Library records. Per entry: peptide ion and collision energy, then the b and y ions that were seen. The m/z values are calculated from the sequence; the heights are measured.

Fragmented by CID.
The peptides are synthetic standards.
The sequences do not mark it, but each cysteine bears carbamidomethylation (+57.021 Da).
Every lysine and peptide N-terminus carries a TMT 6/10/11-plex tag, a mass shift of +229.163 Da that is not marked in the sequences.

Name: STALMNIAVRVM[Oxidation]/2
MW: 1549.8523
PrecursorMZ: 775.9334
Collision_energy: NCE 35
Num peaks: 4
602.37 250 b4
643.88 999 b10++
693.41 500 b11++
847.45 250 b6

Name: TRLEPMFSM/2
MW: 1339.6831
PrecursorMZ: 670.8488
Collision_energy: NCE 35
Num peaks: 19
237.09 100 y2
331.22 10 b1
365.23 220 b4++
384.16 50 y3
413.75 80 b5++
479.27 340 b6++
487.32 70 b2
505.74 50 y8++
515.20 20 y4
552.81 929 b7++
596.32 999 b8++
600.40 90 b3
612.25 380 y5
729.45 619 b4
741.29 10 y6
957.54 330 b6
1010.48 30 y8
1104.61 260 b7
1191.64 40 b8

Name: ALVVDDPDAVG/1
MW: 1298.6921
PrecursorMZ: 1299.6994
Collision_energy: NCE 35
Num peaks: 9
414.29 70 b2
513.36 130 b3
612.43 100 b4
727.46 350 b5
842.48 999 b6
939.53 20 b7
1054.56 260 b8
1125.60 220 b9
1224.67 430 b10

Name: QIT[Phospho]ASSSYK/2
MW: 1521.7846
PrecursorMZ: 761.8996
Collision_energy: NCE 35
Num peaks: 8
358.23 10 b1
376.28 20 y1
471.31 10 b2
626.37 10 y3
713.40 999 y4
723.36 10 b4
800.44 20 y5
871.47 60 y6